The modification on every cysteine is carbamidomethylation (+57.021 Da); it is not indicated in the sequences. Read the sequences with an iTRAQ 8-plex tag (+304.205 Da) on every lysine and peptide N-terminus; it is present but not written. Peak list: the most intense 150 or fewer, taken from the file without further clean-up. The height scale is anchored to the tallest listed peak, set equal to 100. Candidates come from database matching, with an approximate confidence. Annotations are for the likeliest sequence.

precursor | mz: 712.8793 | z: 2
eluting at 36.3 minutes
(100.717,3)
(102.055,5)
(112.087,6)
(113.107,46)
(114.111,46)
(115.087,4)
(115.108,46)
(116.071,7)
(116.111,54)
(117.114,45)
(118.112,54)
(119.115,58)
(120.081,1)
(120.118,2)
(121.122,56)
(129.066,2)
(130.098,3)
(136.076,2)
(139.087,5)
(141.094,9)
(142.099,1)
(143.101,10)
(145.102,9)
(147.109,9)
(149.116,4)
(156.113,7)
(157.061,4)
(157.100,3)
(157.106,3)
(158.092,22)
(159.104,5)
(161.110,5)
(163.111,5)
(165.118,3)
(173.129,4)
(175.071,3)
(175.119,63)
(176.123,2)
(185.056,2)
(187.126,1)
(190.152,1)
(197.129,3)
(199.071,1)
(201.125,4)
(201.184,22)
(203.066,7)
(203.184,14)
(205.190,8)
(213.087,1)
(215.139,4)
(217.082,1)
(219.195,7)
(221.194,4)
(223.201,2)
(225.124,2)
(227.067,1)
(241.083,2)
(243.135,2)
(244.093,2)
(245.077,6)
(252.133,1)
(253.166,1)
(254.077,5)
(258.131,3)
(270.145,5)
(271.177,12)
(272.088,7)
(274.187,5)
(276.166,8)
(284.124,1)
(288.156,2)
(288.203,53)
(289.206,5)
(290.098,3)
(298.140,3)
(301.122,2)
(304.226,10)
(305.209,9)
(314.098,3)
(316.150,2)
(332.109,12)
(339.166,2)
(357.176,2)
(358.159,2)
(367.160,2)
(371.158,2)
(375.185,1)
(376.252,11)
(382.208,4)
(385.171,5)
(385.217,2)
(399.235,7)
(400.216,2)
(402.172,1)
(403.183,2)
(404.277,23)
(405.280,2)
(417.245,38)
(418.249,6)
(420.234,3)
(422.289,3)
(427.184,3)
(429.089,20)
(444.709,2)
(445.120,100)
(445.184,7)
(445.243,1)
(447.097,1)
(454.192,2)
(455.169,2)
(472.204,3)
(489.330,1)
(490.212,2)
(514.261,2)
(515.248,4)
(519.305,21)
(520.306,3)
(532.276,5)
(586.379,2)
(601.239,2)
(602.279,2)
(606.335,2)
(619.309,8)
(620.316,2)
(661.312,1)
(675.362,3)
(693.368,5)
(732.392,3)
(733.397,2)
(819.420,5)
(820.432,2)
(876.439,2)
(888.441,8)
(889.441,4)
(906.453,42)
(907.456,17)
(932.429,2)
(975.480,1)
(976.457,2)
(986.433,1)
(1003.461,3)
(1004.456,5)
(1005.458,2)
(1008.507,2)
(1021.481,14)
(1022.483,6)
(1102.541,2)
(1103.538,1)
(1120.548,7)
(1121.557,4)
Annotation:
y1 175.119
y2 288.203
y3 417.245
y4 532.276
y5 619.309
y6 732.392
y7 819.420
y8 906.453
y9 1021.481
b1 404.277
b2 519.305
b3 606.335
b4 693.368
b7 1008.507
y1-18 157.106
y1-17 158.092
y2-17 271.177
y3-18 399.235
y3-17 400.216
y4-18 514.261
y4-17 515.248
y5-17 602.279
y8-18 888.441
y9-18 1003.461
y9-17 1004.456
b4-18 675.362
b6-17 876.439
b8-17 1120.548
int. SS-18 157.061
int. SL-28 173.129
int. SS 175.071
int. N[Deamidated]S-18 185.056
int. SL 201.125
int. N[Deamidated]S 203.066
int. EL-28 215.139
int. DE-28 217.082
int. EL-18 225.124
int. DE-18 227.067
int. EL 243.135
int. DE 245.077
int. SSL-18 270.145
int. N[Deamidated]SS-18 272.088
int. SSL 288.156
int. N[Deamidated]SS 290.098
int. LSD-18 298.140
int. SDE-18 314.098
int. LSD 316.150
int. SDE 332.109
int. DEL 358.159
int. SSLS 375.185
int. N[Deamidated]SSL 403.183
Imm-E 102.055
Imm-R-17 112.087
cleaved tag 305.209
tag reporter 113.107
tag reporter 114.111
tag reporter 115.108
tag reporter 116.111
tag reporter 117.114
tag reporter 118.112
tag reporter 119.115
tag reporter 120.118
tag reporter 121.122
y1 13C 176.123
y2 13C 289.206
b1 13C 405.280
y3 13C 418.249
b2 13C 520.306
y5 13C 620.316
y6 13C 733.397
y7 13C 820.432
y8-18 13C 889.441
y8 13C 907.456
y9-17 13C 1005.458
y9 13C 1022.483
b8-17 13C 1121.557
Suggested sequence: VN[Deamidated]SSLSDELR - 0.99
Modifications: deamidation on N2
Calculated monoisotopic mass: 1423.7461 Da
Intensity explained: 70%
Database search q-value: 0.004
From protein: ARF GTPase-activating protein GIT1 (Git1, Q9Z272)
Protein positions: 455-464
Measured neutral mass: 1423.744 Da

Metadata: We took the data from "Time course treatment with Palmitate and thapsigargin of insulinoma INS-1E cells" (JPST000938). The sample was prepared from Rattus rattus. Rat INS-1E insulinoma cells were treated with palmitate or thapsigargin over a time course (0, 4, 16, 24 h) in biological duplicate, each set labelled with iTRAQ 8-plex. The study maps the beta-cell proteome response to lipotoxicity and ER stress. Conditions of this sample: material: INS-1E insulinoma cells; strain: INS-1E. The digest was prepared with trypsin. Recorded with HCD fragmentation (instrument: LTQ Orbitrap Velos).